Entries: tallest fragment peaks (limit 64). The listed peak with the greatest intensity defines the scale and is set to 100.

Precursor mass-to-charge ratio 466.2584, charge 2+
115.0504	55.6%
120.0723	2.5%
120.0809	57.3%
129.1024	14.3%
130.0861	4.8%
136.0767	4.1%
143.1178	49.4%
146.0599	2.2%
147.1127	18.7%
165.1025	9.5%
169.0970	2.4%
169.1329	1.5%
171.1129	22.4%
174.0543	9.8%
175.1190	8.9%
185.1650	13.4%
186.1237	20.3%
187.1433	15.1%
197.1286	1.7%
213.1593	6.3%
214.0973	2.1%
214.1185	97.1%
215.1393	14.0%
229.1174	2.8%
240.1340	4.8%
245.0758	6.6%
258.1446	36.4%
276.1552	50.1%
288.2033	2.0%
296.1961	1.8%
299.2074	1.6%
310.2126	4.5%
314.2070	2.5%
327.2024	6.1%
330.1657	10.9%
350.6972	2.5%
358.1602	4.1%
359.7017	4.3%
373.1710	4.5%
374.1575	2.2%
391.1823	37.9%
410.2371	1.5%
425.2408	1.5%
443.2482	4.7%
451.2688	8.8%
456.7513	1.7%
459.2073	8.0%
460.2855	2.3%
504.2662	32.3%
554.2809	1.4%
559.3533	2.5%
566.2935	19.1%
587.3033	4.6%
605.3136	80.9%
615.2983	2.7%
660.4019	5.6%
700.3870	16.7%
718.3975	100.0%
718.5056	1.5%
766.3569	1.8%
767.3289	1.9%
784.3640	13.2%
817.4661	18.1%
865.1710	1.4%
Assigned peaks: y1 147.1127; y2 276.1552; y3 391.1823; y4 504.2662; y5 605.3136; y6 718.3975; y6++ 359.7017; y7 817.4661; b1 115.0504; b2 214.1185; b3 327.2024; y1-H2O 129.1024; y1-NH3 130.0861; y2-H2O 258.1446; y3-H2O 373.1710; y3-NH3 374.1575; y5-H2O 587.3033; y6-H2O 700.3870; y6-H2O++ 350.6972; b4-H2O 410.2371; a2 186.1237; a3 299.2074; VL-CO internal 185.1650; LT-CO internal 187.1433; LT-H2O internal 197.1286; VL internal 213.1593; LT internal 215.1393; ID internal 229.1174; DE internal 245.0758; VLT-H2O internal 296.1961; VLT internal 314.2070; TID internal 330.1657; IDE internal 358.1602; LTID internal 443.2482; TIDE internal 459.2073
Candidate: [Carbamyl]-AVLTIDEK
Confidence: 90%
Molecular formula: C40H70N10O15 | Calculated mass: 930.5022 Da | Mass error: +0.0 ppm | Matched intensity: 74% | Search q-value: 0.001 | Observed mass: 930.502 Da

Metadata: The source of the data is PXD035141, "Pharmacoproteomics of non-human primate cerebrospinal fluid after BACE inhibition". In terms of species, the sample is from Macaca mulatta. Pharmacoproteomics of rhesus macaque cerebrospinal fluid after a single oral dose of the BACE inhibitor MBI-4 or vehicle, to find in vivo BACE1 substrates. CSF was sampled before dosing and at 12 and 24 h after dosing, with three animals per dose level. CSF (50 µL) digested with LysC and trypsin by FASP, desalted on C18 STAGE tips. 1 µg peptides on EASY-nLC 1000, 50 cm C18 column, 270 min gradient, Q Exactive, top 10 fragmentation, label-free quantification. Recorded for this sample: material: cerebrospinal fluid. Proteins were subjected to digestion with trypsin. Instrument used: Q Exactive. Fragmentation used: HCD.